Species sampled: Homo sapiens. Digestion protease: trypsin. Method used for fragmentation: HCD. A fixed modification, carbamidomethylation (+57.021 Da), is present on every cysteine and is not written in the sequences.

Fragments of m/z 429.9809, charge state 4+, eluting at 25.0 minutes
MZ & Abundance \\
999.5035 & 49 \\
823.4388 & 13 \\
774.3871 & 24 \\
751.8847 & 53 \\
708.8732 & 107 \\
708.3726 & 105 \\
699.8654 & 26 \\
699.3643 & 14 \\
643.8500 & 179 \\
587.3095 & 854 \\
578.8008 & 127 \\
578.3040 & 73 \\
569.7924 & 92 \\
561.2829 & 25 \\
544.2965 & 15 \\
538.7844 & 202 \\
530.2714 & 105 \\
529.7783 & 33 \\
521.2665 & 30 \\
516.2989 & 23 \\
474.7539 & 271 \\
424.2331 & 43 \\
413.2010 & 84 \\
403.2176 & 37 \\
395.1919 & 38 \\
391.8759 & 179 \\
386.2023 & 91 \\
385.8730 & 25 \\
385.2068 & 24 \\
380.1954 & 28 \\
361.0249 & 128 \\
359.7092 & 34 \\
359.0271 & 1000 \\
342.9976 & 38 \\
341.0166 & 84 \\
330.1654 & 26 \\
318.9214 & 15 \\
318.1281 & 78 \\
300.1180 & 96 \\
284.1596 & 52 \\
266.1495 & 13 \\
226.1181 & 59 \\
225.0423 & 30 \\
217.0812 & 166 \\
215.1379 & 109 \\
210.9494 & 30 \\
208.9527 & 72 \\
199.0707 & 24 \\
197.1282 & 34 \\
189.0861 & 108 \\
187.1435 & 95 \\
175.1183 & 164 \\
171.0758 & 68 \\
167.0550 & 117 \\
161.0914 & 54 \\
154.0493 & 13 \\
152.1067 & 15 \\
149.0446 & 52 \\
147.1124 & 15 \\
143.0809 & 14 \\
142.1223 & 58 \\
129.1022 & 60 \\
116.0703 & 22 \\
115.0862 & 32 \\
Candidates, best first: {"ITSEIPQTERMQKR": 0.99}
Precursor mass error: -2.5 ppm; Bond coverage: 10 of 13; Neutral mass: 1715.894 Da; Stretches of unproven order: I1-T2, M11-K13
Peak identities:
587.3095 → y_9^2
474.7539 → y_7^2
538.7844 → y_8^2
391.8759 → y_9^3
643.8500 → y_10^2
217.0812 → internal SE
175.1183 → y_1
578.8008 → y_9-NH3^2
215.1379 → b_2
189.0861 → internal TS
708.8732 → y_11^2 M+1
708.3726 → y_11^2
530.2714 → y_8-NH3^2
300.1180 → internal TSE-H2O
187.1435 → a_2
569.7924 → b_10-NH3^2
413.2010 → b_4-H2O
318.1281 → internal TSE
578.3040 → b_10^2
171.0758 → internal TS-H2O
226.1181 → internal PQ
161.0914 → internal TS-CO
751.8847 → y_12^2
284.1596 → b_3-H2O
999.5035 → b_9
424.2331 → y_6^2
359.7092 → y_5^2
197.1282 → b_2-H2O
529.7783 → y_8-H2O^2
699.8654 → y_11-NH3^2
330.1654 → internal SEI
199.0707 → internal SE-H2O
516.2989 → a_5
544.2965 → b_5
699.3643 → y_11-H2O^2